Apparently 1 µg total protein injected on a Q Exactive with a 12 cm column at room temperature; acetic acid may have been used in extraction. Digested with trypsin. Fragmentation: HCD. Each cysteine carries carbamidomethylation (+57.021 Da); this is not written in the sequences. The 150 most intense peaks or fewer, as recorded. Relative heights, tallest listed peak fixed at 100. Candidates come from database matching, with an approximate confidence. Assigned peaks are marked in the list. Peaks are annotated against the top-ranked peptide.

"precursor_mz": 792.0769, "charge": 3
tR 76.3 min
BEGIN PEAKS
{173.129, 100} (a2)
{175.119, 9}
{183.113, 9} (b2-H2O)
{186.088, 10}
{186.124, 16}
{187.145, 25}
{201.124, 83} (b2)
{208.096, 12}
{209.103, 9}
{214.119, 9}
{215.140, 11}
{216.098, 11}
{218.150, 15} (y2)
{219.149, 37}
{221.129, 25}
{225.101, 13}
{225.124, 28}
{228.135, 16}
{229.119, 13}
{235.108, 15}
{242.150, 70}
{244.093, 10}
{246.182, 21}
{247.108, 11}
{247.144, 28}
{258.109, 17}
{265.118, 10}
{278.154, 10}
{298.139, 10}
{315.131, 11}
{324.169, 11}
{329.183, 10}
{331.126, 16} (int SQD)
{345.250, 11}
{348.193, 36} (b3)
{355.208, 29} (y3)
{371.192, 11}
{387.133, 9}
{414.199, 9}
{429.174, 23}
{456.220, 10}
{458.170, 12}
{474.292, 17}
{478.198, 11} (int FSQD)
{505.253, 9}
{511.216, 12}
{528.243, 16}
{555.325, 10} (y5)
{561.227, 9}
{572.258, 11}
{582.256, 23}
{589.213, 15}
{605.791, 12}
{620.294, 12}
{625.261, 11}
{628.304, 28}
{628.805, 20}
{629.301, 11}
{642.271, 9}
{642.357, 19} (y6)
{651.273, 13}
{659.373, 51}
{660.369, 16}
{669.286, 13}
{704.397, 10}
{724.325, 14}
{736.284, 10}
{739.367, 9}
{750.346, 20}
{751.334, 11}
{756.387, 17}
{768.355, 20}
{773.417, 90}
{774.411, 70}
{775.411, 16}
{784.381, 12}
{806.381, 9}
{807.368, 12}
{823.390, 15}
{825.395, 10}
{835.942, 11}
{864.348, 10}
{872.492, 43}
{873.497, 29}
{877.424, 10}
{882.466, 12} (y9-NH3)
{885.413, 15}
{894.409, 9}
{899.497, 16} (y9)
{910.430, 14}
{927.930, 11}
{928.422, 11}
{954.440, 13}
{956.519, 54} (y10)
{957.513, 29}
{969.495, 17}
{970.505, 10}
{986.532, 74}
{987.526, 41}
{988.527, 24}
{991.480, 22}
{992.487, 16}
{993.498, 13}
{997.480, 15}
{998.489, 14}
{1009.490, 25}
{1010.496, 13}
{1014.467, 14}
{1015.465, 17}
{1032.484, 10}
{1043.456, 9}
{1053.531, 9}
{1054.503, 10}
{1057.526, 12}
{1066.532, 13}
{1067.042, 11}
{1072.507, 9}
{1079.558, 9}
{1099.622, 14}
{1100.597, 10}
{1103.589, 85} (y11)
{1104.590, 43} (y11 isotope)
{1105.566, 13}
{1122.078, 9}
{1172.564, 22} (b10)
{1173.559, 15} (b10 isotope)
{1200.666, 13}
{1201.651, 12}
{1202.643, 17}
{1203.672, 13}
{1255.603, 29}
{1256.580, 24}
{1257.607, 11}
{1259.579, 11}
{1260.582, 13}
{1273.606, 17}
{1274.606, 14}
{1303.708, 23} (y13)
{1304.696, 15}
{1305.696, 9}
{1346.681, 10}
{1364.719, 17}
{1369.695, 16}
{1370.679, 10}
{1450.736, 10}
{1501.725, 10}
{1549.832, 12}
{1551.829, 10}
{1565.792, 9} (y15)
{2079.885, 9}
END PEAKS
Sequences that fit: {"TVFVFSQDFTVFGGSLSSIHAK": "90%"}
PTMs: none
Calculated mass: 2373.2005 Da
Precursor mass error: +3.5 ppm
Bonds covered: 12 of 21
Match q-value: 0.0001
Order not shown by the fragments: T1-V2, V4-Q7, D8-F9, G14-L16, S18-I19, A21-K22
Probably co-isolated: LQESEVHSVYTLNVNGQEVVK (3+), giving b2 242.15, y2 246.18, y3 345.25, b3 371.19, y4 474.29, y6 659.37, y7 773.42, y8 872.49, b8 910.43, y9 986.53, y11 1200.67, b11 1273.61, y14 1549.83